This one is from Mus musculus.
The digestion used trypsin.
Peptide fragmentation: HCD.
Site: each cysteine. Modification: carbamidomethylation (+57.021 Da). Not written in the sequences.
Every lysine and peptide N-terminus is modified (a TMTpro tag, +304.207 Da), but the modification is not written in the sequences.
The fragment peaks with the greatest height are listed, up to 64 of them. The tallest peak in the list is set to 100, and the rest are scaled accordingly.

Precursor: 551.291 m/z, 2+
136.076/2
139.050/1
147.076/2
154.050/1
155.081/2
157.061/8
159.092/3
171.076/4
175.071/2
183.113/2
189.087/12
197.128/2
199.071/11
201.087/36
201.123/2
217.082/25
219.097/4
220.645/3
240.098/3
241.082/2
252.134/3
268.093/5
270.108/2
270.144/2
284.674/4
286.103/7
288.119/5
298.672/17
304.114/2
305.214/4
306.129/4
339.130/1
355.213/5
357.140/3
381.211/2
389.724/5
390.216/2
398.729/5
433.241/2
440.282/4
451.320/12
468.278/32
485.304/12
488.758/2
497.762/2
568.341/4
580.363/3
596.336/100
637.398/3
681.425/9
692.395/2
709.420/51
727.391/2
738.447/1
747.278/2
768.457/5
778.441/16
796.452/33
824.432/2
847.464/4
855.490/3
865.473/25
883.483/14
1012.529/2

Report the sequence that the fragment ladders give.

The neutral mass of the precursor (m/z 551.291, 2+) is 1100.567 Da.

b series read N-terminus first; origin at a proton (1.007):
b1 468.278: +467.271 = Y with the terminal +304.21
b2 596.336: +128.058 = Q
b3 709.420: +113.084 = L/I
b4 796.452: +87.032 = S
b5 883.483: +87.031 = S
b6 1012.529: +129.046 = E
Remainder from the last b ion to MH+ minus water: 71.04 = A

Sequence matched: YQLSSEA (theoretical mass 1100.567 Da). The steps do not tell L from I, so the letters chosen there are not shown by the ladders.

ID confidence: very high, 99%
Annotated peaks: 219.10 (y2) | 306.13 (y3) | 468.28 (b1) | 596.34 (b2) | 709.42 (b3) | 796.45 (b4) | 883.48 (b5) | 1012.53 (b6) | 201.09 (y2-H2O) | 288.12 (y3-H2O) | 692.40 (b3-NH3) | 778.44 (b4-H2O) | 865.47 (b5-H2O) | 440.28 (a1) | 568.34 (a2) | 681.43 (a3) | 768.46 (a4) | 855.49 (a5) | 147.08 (SS-CO internal) | 157.06 (SS-H2O internal) | 175.07 (SS internal) | 183.11 (LS-H2O internal) | 189.09 (SE-CO internal) | 199.07 (SE-H2O internal) | 201.12 (LS internal) | 217.08 (SE internal) | 286.10 (SSE-H2O internal) | 304.11 (SSE internal) | 136.08 (imm. Y) | 305.21 (tag ion)